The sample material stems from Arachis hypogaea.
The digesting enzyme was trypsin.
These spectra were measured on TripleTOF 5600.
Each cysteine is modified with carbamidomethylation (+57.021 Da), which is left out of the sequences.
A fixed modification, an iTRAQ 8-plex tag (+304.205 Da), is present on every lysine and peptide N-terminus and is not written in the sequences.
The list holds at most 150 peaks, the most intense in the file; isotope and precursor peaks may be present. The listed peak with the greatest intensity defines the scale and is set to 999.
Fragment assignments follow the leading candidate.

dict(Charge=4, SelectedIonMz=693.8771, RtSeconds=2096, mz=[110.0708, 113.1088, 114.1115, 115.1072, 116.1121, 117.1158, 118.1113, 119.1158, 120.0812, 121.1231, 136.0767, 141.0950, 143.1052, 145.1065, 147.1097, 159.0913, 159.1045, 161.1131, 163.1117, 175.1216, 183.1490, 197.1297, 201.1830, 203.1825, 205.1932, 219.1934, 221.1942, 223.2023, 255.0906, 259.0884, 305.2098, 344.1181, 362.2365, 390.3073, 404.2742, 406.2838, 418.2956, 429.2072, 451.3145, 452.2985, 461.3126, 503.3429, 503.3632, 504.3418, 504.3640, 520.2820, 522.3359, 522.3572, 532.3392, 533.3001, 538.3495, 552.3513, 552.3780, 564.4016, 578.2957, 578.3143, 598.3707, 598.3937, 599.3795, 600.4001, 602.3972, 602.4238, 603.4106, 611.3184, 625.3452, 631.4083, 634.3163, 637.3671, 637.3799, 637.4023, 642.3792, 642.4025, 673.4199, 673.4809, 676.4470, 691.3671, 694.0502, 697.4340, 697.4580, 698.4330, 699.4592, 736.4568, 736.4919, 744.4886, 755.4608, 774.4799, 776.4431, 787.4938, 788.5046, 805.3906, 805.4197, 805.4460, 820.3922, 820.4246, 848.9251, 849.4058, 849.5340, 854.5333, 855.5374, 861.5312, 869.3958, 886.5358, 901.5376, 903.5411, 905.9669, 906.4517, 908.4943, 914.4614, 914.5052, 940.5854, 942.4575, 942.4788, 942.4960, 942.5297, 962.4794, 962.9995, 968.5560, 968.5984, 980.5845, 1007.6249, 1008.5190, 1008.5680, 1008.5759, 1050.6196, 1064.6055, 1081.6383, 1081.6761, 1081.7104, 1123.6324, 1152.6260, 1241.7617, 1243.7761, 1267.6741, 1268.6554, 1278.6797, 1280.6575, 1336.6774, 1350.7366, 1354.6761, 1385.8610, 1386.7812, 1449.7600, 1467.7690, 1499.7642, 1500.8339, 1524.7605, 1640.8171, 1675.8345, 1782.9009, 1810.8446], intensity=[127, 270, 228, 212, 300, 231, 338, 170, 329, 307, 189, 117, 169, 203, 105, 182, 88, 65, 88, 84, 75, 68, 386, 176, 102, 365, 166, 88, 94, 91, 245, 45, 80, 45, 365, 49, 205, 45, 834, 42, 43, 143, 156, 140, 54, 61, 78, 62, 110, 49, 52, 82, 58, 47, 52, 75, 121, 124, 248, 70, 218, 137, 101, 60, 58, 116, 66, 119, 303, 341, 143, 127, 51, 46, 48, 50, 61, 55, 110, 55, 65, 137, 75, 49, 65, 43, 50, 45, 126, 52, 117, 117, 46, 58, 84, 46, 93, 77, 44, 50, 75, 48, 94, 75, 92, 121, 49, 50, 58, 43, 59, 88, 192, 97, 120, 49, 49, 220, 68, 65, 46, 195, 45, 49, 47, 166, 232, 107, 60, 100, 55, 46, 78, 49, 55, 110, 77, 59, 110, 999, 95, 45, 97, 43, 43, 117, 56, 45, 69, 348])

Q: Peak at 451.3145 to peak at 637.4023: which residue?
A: Difference 186.0878, in line with tryptophan (W) (residue mass 186.0793).

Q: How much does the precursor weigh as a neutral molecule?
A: Result 2771.479 Da; calc: (m/z − 1.00728) × 4.

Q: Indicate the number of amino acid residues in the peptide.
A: Number of residues: 20.

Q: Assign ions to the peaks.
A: y1 (451.3145) | y2 (637.4023) | reporter ion (118.1113) | reporter ion (116.1121) | reporter ion (113.1088) | reporter ion (117.1158) | reporter ion (114.1115) | reporter ion (115.1072) | b6 (942.4960) | imm(W) (159.0913) | reporter ion (119.1158) | y3 (736.4568) | imm(H) (110.0708) | b16^2+ (962.4794) | b5 (805.4460) | b10 (1354.6761) | b8 (1152.6260) | b11 (1467.7690) | y4 (849.5340) | b14^2+ (848.9251) | b1 (362.2365) | b9 (1267.6741) | b10-H2O (1336.6774) | b3 (578.3143) | b7^2+ (520.2820) | b13^2+ (820.4246) | a6 (914.5052) | internal-GN(+0.98)GN (344.1181) | b11-H2O (1449.7600)

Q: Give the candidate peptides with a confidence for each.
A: GTDLNHPLN(+0.98)SLGN(+0.98)GNILVWK (95%)